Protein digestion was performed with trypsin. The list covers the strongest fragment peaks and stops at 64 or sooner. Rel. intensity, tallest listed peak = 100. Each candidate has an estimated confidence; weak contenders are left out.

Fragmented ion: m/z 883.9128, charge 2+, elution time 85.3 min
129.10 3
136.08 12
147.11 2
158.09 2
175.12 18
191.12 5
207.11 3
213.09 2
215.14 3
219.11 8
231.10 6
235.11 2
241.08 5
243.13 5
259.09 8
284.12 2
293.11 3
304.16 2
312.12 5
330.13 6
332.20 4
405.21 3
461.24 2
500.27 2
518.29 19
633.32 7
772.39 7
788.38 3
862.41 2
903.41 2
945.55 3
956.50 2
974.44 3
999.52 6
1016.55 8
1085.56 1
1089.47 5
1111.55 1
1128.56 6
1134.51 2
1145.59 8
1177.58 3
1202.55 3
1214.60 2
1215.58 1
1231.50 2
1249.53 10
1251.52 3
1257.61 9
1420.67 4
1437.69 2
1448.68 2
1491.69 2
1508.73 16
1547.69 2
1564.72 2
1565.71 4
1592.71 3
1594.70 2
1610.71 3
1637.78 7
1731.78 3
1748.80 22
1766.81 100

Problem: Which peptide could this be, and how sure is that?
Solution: {"EEAYEENIRDLTER": 0.99}

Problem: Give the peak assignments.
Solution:
1766.81 → parent
518.29 → y4
175.12 → y1
1508.73 → y12
136.08 → imm(Y)
1249.53 → b10
1257.61 → y10-NH3
1016.55 → y8
1145.59 → y9
259.09 → b2
1637.78 → y13
633.32 → y5
772.39 → y6-NH3
1128.56 → y9-NH3
231.10 → a2
330.13 → b3
999.52 → y8-NH3
312.12 → b3-H2O
241.08 → b2-H2O
1420.67 → y11-NH3
1565.71 → a13 iso1
207.11 → internal AY-CO
293.11 → internal YE
405.21 → y3
215.14 → internal LT
1592.71 → b13
1564.72 → a13
304.16 → y2
158.09 → y1-NH3
235.11 → internal AY
1437.69 → y11
1134.51 → b9

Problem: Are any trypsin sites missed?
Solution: Missed cleavage count: 1; located after R9.